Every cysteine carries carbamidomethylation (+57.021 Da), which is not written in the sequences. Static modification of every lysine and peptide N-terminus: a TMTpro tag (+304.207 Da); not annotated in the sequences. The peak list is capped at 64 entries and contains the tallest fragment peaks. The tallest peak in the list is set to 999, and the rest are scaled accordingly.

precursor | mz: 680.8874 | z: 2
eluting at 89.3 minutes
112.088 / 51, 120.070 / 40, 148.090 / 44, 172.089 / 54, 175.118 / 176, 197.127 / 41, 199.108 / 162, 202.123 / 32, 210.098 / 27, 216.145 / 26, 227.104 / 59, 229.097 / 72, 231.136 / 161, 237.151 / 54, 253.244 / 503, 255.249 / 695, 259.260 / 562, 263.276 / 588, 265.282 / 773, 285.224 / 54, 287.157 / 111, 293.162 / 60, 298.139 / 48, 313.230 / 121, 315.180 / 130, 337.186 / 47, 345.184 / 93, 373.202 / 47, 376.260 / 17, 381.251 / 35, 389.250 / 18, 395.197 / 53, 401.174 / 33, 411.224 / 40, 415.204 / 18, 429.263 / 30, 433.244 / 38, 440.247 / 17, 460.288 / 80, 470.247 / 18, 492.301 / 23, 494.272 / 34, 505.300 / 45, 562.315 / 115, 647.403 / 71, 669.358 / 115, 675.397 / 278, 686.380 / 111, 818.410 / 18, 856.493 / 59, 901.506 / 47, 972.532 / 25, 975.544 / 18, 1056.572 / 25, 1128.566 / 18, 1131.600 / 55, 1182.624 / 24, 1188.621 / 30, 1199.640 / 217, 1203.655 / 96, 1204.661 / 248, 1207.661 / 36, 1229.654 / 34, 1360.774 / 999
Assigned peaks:
y1+ +R 175.118
y3+ +LT 389.250
y4+ +A 460.288
y6+ +PE 686.380
y8+ +GI 856.493
b2+ +AE 505.300
b3+ +G 562.315
b4+ +I 675.397
b6+ +PE 901.506
b7+ +A 972.532
y6-NH3+ 669.358
a4+ 647.403
precursor+ 1360.774
immonium R-NH3 112.088
Possible peptides:
1. AEGIPEALTR (0.65)
Neutral mass: 1359.760 Da

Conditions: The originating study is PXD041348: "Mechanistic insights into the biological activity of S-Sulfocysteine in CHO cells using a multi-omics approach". Source species: Cricetulus griseus. Experimental condition: run type: fraction series; strain: CHO-K1 GS; material: cells; extract: tryptic peptides, high pH reversed-phase fraction; fraction: fraction 2. Proteins were proteolysed with trypsin. MS/MS acquired on timsTOF Pro.